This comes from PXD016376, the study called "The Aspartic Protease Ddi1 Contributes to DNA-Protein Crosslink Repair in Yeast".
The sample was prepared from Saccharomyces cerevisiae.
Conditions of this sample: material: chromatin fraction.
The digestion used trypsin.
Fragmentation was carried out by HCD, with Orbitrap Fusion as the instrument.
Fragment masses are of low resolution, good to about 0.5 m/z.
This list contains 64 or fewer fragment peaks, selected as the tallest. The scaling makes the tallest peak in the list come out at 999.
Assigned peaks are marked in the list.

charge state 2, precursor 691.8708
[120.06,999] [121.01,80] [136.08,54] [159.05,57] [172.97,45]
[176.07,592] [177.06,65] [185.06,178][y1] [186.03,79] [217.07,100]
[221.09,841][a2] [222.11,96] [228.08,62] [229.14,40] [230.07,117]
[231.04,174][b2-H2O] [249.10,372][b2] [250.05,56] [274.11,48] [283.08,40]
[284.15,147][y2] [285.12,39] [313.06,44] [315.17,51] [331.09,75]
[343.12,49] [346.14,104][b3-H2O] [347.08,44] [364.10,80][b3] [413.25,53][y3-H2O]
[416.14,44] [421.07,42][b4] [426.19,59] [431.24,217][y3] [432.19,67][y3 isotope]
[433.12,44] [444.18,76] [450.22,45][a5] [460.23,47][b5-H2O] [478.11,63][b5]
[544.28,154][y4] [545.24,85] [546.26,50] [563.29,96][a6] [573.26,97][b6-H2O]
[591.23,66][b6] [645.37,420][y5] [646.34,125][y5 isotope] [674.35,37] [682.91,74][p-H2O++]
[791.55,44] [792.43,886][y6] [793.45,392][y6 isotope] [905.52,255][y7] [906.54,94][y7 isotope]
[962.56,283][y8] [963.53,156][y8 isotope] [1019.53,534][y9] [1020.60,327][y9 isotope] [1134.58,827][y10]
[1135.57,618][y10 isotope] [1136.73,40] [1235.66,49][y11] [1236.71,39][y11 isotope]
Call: FTDGGLFTLFVR[Label:13C(6)15N(4)] [0.99]
Molecular formula: C60[13C]6H97N11[15N]4O17 | Calculated monoisotopic mass: 1381.7270 Da | Mass error: +0.1 ppm | Matched intensity: 71% | Source protein: Cytochrome b-c1 complex subunit 2, mitochondrial (QCR2, P07257) | Location: 279-290 | Precursor neutral mass: 1381.727 Da | Residues whose order the peaks leave open: none